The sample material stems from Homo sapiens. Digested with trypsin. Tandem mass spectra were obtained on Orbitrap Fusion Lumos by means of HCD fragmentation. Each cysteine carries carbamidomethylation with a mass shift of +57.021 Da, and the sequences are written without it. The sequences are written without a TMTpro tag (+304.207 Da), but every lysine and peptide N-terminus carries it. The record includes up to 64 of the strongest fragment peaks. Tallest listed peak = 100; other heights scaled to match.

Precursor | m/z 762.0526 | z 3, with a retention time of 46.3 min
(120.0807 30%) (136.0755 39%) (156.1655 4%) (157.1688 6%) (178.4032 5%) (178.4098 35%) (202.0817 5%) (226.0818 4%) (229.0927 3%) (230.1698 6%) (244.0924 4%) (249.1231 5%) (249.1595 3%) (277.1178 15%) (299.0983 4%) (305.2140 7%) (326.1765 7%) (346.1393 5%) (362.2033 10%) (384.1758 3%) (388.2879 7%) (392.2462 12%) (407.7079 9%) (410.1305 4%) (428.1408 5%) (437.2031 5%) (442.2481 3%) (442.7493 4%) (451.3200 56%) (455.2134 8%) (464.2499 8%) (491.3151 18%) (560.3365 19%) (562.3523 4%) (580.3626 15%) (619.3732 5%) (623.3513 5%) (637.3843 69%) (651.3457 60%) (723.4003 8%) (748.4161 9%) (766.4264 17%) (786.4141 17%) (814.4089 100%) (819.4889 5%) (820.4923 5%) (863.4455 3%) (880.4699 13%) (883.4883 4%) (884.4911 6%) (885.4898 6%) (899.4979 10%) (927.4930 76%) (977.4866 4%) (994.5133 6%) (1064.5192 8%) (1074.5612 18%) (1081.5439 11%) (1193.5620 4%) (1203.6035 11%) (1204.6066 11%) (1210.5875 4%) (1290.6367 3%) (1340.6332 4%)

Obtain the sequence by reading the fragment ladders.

The precursor, m/z 762.0526 with charge state 3+, has neutral mass 2283.136 Da.

y ions, from the C-terminus, starting at water plus a proton (19.018):
y1 451.3200: +432.3022 = K(+304.21)
y2 580.3626: +129.0426 = E
y3 637.3843: +57.0217 = G
y4 766.4264: +129.0421 = E
y5 880.4699: +114.0435 = N
y6 994.5133: +114.0434 = N
y7 1081.5439: +87.0306 = S
y8 1210.5875: +129.0436 = E
From the final y ion to the full peptide (MH+): 1073.56 = a stretch that the mass alone does not identify

The b ladder begins at 1.007 (a proton) and is read from the N-terminus:
b1 392.2462: +391.2389 = S with the terminal +304.21
b2 491.3151: +99.0689 = V
b3 651.3457: +160.0306 = C(+57.02)
b4 814.4089: +163.0632 = Y
b5 927.4930: +113.0841 = L/I
b6 1074.5612: +147.0682 = F
b7 1203.6035: +129.0423 = E
b8 1290.6367: +87.0332 = S

The matched sequence, SVCYIFESNNEGEK, has a theoretical mass of 2283.134 Da. The masses do not tell L from I, so that choice is not read from the ladders.

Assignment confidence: very high
Ion assignments: 451.3200 [y1], 580.3626 [y2], 637.3843 [y3], 766.4264 [y4], 880.4699 [y5], 994.5133 [y6], 1081.5439 [y7], 1210.5875 [y8], 392.2462 [b1], 491.3151 [b2], 651.3457 [b3], 814.4089 [b4], 927.4930 [b5], 1074.5612 [b6], 1203.6035 [b7], 1290.6367 [b8], 562.3523 [y2-H2O], 619.3732 [y3-H2O], 748.4161 [y4-H2O], 863.4455 [y5-NH3], 977.4866 [y6-NH3], 1064.5192 [y7-NH3], 1193.5620 [y8-NH3], 1340.6332 [y9-NH3], 623.3513 [a3], 786.4141 [a4], 899.4979 [a5], 202.0817 [int(SN)], 226.0818 [int(NE-H2O)], 229.0927 [int(NN)], 244.0924 [int(NE)], 249.1231 [int(FE-CO)], 277.1178 [int(FE)], 120.0807 [F immonium], 136.0755 [Y immonium], 305.2140 [whole tag], 1204.6066 [b7 iso1]